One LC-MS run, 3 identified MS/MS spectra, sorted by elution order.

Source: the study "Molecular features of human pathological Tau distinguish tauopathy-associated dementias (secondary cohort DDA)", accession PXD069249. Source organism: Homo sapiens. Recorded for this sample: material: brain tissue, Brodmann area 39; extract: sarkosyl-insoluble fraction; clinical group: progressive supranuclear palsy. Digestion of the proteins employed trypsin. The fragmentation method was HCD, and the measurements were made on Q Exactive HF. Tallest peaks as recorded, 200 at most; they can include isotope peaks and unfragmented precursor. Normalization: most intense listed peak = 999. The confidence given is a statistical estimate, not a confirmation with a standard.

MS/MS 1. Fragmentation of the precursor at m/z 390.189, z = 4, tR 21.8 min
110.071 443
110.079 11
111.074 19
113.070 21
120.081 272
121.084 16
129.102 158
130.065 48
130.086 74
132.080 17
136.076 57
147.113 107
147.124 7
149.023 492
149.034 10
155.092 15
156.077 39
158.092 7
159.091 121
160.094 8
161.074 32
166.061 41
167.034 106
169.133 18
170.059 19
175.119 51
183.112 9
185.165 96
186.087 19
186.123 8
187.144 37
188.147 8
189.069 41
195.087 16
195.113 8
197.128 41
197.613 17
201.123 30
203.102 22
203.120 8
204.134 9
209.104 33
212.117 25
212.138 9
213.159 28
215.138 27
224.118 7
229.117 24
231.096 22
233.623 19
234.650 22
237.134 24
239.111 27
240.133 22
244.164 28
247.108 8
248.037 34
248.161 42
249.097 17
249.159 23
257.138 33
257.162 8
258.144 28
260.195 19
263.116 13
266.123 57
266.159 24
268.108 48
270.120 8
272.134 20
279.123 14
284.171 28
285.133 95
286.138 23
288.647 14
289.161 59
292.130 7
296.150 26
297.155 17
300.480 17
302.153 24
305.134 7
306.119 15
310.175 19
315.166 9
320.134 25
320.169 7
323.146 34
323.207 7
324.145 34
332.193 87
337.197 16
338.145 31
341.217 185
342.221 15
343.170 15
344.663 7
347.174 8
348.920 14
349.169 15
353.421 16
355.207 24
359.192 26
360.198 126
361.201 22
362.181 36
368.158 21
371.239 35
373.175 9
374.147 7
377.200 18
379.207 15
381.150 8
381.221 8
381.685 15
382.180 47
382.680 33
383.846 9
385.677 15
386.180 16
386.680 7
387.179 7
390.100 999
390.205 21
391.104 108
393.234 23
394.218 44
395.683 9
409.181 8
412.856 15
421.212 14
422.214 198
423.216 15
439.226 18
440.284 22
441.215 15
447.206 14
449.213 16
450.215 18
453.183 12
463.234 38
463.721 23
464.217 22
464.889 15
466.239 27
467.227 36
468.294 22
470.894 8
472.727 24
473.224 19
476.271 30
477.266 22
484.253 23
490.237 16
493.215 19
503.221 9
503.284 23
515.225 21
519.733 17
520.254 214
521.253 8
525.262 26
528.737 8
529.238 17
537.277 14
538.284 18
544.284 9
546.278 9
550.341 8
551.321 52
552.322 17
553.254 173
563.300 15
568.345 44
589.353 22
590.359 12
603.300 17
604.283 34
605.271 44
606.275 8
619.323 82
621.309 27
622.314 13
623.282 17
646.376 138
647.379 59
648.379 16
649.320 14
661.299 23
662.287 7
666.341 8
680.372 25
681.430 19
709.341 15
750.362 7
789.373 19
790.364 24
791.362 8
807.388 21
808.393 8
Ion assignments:
- y1 +K, 147.11
- y2 +H, 284.17
- y3 +A, 355.21
- y4 +E, 484.25
- y5 +H, 621.31
- y6 +W, 807.39
- y7(2+) +H, 472.73
- y11(3+), 470.89
- y11(4+), 353.42
- b2 +FH, 285.13
- b3 +T, 386.18
- b4 +E, 515.23
- y1-H2O, 129.10
- y1-NH3, 130.09
- y2-H2O, 266.16
- y3-H2O, 337.20
- y4-H2O, 466.24
- y4-NH3, 467.23
- y4-H2O(2+), 233.62
- y5-H2O, 603.30
- y5-NH3, 604.28
- y5-H2O(2+), 302.15
- y6-H2O, 789.37
- y6-NH3, 790.36
- y6-NH3(2+), 395.68
- y7-H2O(2+), 463.72
- y7-NH3(2+), 464.22
- a2, 257.14
- internal-HEA-H2O, 320.13
- internal-HEA, 338.15
- internal-HTE, 368.16
- internal-VHW, 423.22
- immonium H, 110.07
- immonium F, 120.08
- immonium W, 159.09
- immonium H+i, 111.07
- immonium F+i, 121.08
- immonium W+i, 160.09
- b2+i, 286.14
- y7(2+)+i, 473.22
- y5+i, 622.31
- y6-NH3+i, 791.36
- y6+i, 808.39
Plausible peptides:
#1 FHTEVHWHEAHK (99%)

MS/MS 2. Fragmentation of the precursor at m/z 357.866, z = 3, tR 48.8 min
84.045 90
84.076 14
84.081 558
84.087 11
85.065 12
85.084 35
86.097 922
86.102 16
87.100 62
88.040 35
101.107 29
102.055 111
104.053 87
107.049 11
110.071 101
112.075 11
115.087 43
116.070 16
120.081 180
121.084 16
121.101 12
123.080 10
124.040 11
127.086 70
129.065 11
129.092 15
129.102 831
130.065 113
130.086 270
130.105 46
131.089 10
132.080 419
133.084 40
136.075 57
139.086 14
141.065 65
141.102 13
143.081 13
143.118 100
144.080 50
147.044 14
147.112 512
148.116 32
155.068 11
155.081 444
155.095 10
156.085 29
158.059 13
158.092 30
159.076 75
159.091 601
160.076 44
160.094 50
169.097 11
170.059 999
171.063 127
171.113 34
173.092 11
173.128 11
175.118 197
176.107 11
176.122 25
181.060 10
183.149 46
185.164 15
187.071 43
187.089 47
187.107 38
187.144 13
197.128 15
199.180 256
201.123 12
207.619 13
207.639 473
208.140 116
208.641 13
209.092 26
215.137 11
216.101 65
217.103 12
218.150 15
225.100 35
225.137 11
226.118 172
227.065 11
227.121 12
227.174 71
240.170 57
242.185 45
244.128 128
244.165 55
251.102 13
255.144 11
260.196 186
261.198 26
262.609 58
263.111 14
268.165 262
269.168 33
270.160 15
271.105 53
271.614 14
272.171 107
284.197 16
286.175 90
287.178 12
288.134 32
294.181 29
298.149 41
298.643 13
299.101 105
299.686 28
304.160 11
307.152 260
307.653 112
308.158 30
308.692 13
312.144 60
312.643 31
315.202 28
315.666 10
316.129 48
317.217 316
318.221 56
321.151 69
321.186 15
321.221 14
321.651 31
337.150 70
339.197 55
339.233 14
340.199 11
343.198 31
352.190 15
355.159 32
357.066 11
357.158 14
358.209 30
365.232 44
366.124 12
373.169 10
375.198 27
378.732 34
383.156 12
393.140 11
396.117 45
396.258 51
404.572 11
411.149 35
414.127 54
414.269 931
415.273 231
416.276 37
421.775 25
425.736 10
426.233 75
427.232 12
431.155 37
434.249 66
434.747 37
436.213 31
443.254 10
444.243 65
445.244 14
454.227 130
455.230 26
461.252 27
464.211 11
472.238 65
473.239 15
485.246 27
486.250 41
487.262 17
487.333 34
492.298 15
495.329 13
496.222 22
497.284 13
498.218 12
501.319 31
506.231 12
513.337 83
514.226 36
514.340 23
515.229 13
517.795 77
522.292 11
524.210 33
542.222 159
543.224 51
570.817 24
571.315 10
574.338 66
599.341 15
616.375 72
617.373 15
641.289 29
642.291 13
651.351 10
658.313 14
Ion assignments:
- y1 +K, 147.11
- y2 +L, 260.20
- y3 +G, 317.22
- y4 +P, 414.27
- y4(2+), 207.64
- y5 +V, 513.34
- y6(2+) +K, 321.22
- y7(2+) +D, 378.73
- y8(2+) +E, 443.25
- b2 +WE, 316.13
- b3 +D, 431.16
- b5 +KV, 658.31
- y1-H2O, 129.10
- y1-NH3, 130.09
- y2-H2O, 242.19
- y4-H2O, 396.26
- y8-H2O(2+), 434.25
- b4-NH3, 542.22
- b4-NH3(2+), 271.61
- b5-NH3, 641.29
- b5-NH3(2+), 321.15
- a2, 288.13
- parent-NH3(3+), 352.19
- internal-PGL, 268.17
- internal-DKV, 343.20
- internal-EDK-H2O, 355.16
- internal-EDK, 373.17
- internal-EDKV, 472.24
- immonium E-H2O, 84.05
- immonium K-NH3, 84.08
- immonium L/I, 86.10
- immonium D, 88.04
- immonium K, 101.11
- immonium E, 102.06
- immonium W, 159.09
- immonium K-NH3+i, 85.08
- immonium L/I+i, 87.10
- y1-H2O+i, 130.11
- y1-NH3+i, 131.09
- y1+i, 148.12
- immonium W+i, 160.09
- y4(2+)+i, 208.14
- y4(2+)+2i, 208.64
- y2+i, 261.20
- internal-PGL+i, 269.17
- y3+i, 318.22
- b5-NH3(2+)+i, 321.65
- y4+i, 415.27
- y4+2i, 416.28
- y8-H2O(2+)+i, 434.75
- internal-EDKV+i, 473.24
- y5+i, 514.34
- b4-NH3+i, 543.22
- b5-NH3+i, 642.29
Plausible peptides:
#1 WEDKVPGLK (99%)

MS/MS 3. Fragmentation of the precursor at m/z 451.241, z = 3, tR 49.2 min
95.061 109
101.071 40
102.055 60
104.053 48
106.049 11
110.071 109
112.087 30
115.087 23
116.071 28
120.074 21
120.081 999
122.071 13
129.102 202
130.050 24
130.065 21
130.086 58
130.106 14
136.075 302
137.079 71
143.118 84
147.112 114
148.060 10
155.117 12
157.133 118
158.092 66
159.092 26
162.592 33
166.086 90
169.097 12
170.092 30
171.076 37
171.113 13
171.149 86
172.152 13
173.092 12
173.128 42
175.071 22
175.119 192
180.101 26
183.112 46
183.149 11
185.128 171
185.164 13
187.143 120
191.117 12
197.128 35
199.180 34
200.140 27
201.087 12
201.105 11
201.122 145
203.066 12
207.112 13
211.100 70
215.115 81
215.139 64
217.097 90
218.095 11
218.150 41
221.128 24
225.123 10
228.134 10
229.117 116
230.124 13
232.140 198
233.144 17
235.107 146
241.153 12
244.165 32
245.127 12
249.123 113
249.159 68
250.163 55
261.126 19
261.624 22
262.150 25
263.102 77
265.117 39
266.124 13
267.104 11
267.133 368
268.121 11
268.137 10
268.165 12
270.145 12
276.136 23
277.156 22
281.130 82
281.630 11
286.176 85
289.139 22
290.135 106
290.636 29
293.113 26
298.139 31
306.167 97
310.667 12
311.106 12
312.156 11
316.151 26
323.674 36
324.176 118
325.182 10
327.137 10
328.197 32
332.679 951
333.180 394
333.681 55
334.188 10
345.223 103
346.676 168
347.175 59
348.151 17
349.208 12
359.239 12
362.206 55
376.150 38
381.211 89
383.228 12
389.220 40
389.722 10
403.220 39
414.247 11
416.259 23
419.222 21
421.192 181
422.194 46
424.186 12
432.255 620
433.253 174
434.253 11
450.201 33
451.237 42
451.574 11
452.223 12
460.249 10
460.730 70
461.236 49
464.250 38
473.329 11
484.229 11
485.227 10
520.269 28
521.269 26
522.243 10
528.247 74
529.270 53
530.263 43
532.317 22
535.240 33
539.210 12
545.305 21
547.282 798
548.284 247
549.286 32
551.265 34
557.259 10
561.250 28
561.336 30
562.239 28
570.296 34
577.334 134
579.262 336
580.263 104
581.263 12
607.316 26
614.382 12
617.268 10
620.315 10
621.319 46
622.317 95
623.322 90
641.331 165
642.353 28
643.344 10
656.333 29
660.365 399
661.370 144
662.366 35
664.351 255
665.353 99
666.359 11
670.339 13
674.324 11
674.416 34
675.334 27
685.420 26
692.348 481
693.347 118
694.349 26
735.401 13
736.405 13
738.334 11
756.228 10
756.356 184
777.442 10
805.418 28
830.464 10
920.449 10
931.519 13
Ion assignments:
- y1 +K, 147.11
- y3 +RE, 432.26
- y4 +D, 547.28
- y5 +L, 660.37
- b5, 545.31
- b7 +M(+15.99)L, 805.42
- b8 +D, 920.45
- y1-H2O, 129.10
- y1-NH3, 130.09
- y3-H2O, 414.25
- y4-H2O, 529.27
- y5-H2O, 642.35
- y5-NH3, 643.34
- b6-H2O, 674.32
- parent(3+), 451.24
- internal-M(+15.99)LD, 376.15
- immonium E, 102.06
- immonium M, 104.05
- immonium R-NH3, 112.09
- immonium F, 120.08
- parent(3+)+i, 451.57
- y4+i, 548.28
- y4+2i, 549.29
- y5+i, 661.37
Plausible peptides:
#1 VFLNAM(+15.99)LDREK (85%)
#2 anything else (15%)